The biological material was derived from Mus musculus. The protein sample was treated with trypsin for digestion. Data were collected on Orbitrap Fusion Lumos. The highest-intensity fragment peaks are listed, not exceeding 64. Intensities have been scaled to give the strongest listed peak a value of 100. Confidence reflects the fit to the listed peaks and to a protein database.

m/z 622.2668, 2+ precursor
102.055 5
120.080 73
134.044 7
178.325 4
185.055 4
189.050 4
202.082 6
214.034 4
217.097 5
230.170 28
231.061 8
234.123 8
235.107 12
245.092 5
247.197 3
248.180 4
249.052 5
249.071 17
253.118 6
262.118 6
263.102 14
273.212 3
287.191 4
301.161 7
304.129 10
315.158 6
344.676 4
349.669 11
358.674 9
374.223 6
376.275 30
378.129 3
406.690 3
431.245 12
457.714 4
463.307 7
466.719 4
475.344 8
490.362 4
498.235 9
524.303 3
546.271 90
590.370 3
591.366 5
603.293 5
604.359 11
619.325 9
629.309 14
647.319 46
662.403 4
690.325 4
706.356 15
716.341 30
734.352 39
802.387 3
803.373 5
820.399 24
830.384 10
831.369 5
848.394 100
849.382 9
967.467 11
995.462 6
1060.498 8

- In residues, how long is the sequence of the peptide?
  Number of residues: 10.

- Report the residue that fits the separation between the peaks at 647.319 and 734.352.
  The observed gap, 87.033, agrees with the residue mass of serine (S), 87.032.

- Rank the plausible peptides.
  (tmt)-GSGDTSNFDD, 99%

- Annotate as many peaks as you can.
  120.080 [Imm-F]; 134.044 [y1]; 202.082 [SN internal]; 230.170 [cleaved tag]; 231.061 [y2-H2O]; 234.123 [NF-CO internal]; 235.107 [FD-CO internal]; 249.071 [y2]; 262.118 [NF internal]; 263.102 [FD internal]; 287.191 [b1]; 374.223 [b2]; 378.129 [y3-H2O]; 431.245 [b3]; 546.271 [b4]; 619.325 [a5]; 629.309 [b5-H2O]; 647.319 [b5]; 706.356 [a6]; 716.341 [b6-H2O]; 734.352 [b6]; 820.399 [a7]; 830.384 [b7-H2O]; 831.369 [b7-NH3]; 848.394 [b7]; 967.467 [a8]; 995.462 [b8]

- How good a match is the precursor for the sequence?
  The calculated value is m/z 622.2674, and the resulting error is -1.0 ppm.

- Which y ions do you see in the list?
  y1 and y2.

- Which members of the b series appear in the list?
  b1, b2, b3, b4, b5, b6, b7 and b8.

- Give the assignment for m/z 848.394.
  m/z 848.394 is identified as b7, representing the first 7 residues (GSGDTSN), charge 1+.